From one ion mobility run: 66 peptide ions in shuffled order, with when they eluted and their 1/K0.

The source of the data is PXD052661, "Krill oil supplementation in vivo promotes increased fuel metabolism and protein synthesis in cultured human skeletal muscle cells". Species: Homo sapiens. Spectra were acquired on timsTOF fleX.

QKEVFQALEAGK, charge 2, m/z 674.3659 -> 1/K0 0.889, RT 18.3 min
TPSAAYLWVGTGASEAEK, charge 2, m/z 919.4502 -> 1/K0 1.034, RT 31.6 min
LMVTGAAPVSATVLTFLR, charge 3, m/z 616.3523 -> 1/K0 0.865, RT 55.0 min
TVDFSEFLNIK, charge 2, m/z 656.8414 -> 1/K0 0.886, RT 46.9 min
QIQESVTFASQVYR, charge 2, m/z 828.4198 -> 1/K0 0.972, RT 27.6 min
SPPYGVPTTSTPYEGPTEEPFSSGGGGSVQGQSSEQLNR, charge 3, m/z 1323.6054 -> 1/K0 1.050, RT 32.6 min
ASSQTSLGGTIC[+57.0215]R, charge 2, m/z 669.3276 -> 1/K0 0.873, RT 13.8 min
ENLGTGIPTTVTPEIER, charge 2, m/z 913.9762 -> 1/K0 1.017, RT 31.9 min
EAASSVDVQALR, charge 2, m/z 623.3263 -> 1/K0 0.855, RT 19.2 min
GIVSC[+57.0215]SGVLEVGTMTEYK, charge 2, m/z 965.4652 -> 1/K0 1.051, RT 35.4 min
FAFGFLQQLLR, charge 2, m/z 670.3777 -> 1/K0 0.883, RT 58.0 min
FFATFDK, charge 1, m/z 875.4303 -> 1/K0 1.248, RT 24.3 min
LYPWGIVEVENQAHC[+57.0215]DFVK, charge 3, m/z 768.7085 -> 1/K0 0.915, RT 41.1 min
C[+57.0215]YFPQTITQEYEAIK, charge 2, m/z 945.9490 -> 1/K0 1.033, RT 36.7 min
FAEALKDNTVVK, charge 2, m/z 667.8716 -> 1/K0 0.907, RT 17.4 min
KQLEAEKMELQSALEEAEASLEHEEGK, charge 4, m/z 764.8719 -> 1/K0 0.901, RT 41.8 min
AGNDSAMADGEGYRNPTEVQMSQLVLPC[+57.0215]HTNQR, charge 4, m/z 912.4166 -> 1/K0 0.985, RT 30.2 min
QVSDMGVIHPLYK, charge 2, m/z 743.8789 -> 1/K0 0.942, RT 24.6 min
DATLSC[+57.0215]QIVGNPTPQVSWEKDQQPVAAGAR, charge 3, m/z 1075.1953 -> 1/K0 0.977, RT 31.9 min
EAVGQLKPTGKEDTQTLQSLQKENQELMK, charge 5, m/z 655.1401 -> 1/K0 0.865, RT 25.2 min
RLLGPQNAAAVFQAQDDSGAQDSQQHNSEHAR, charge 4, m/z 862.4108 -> 1/K0 0.921, RT 21.3 min
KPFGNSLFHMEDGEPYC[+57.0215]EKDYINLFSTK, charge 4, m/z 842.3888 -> 1/K0 0.935, RT 39.8 min
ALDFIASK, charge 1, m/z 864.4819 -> 1/K0 1.238, RT 23.3 min
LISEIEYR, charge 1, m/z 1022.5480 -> 1/K0 1.275, RT 20.9 min
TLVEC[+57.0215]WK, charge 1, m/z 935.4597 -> 1/K0 1.272, RT 19.3 min
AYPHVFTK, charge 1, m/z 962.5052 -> 1/K0 1.271, RT 13.0 min
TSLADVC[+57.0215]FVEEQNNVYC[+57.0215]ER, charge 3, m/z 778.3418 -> 1/K0 0.878, RT 33.7 min
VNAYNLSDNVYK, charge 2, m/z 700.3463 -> 1/K0 0.884, RT 21.6 min
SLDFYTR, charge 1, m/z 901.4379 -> 1/K0 1.251, RT 20.7 min
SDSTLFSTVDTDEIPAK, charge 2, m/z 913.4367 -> 1/K0 0.981, RT 33.0 min
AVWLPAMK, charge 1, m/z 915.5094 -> 1/K0 1.264, RT 30.1 min
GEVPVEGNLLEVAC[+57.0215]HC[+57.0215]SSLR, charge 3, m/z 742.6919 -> 1/K0 0.892, RT 34.2 min
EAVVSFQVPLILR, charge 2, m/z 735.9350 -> 1/K0 0.919, RT 51.0 min
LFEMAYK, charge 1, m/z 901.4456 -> 1/K0 1.262, RT 23.8 min
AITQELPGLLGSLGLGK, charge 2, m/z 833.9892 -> 1/K0 0.966, RT 53.9 min
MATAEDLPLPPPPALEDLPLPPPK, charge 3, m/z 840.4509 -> 1/K0 0.888, RT 55.3 min
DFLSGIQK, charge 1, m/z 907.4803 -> 1/K0 1.255, RT 26.5 min
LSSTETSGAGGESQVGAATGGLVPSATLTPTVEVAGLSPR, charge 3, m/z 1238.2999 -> 1/K0 1.050, RT 45.8 min
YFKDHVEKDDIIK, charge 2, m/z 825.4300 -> 1/K0 0.970, RT 13.3 min
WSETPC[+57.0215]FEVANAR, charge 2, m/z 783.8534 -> 1/K0 0.942, RT 26.9 min
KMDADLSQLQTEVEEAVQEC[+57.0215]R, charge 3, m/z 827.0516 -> 1/K0 0.861, RT 44.6 min
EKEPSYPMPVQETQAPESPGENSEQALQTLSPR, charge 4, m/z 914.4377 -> 1/K0 0.982, RT 32.4 min
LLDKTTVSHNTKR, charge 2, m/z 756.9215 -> 1/K0 0.958, RT 7.3 min
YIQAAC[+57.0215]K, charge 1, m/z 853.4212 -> 1/K0 1.226, RT 7.5 min
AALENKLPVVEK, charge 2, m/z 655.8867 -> 1/K0 0.893, RT 19.5 min
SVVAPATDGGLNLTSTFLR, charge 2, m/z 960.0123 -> 1/K0 1.048, RT 44.2 min
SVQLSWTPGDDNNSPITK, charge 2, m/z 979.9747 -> 1/K0 1.030, RT 30.6 min
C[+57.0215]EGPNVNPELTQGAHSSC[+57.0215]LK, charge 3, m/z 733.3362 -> 1/K0 0.922, RT 18.3 min
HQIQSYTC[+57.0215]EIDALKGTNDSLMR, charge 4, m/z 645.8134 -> 1/K0 0.874, RT 28.5 min
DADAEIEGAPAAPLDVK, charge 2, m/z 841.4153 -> 1/K0 0.985, RT 29.7 min
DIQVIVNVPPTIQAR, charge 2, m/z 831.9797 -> 1/K0 0.981, RT 39.6 min
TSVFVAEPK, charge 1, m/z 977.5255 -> 1/K0 1.275, RT 17.6 min
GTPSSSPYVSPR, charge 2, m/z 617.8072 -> 1/K0 0.876, RT 12.0 min
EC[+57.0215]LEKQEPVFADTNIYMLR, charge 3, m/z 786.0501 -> 1/K0 0.865, RT 36.6 min
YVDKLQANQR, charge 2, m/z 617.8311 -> 1/K0 0.877, RT 8.2 min
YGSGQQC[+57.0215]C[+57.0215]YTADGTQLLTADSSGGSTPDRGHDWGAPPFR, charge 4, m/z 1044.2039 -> 1/K0 1.040, RT 32.1 min
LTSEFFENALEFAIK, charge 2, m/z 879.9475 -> 1/K0 0.999, RT 55.4 min
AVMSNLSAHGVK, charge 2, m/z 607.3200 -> 1/K0 0.876, RT 12.5 min
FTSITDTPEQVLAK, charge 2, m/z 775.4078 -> 1/K0 0.969, RT 30.6 min
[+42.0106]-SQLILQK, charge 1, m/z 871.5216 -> 1/K0 1.202, RT 15.8 min
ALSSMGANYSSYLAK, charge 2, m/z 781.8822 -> 1/K0 0.960, RT 27.5 min
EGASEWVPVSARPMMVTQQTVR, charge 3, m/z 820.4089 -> 1/K0 0.862, RT 32.4 min
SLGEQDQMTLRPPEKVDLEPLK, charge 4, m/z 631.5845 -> 1/K0 0.859, RT 31.3 min
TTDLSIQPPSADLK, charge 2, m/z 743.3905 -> 1/K0 0.923, RT 28.3 min
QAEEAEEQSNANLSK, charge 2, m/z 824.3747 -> 1/K0 0.928, RT 8.6 min
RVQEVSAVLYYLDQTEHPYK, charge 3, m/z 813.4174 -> 1/K0 0.957, RT 37.1 min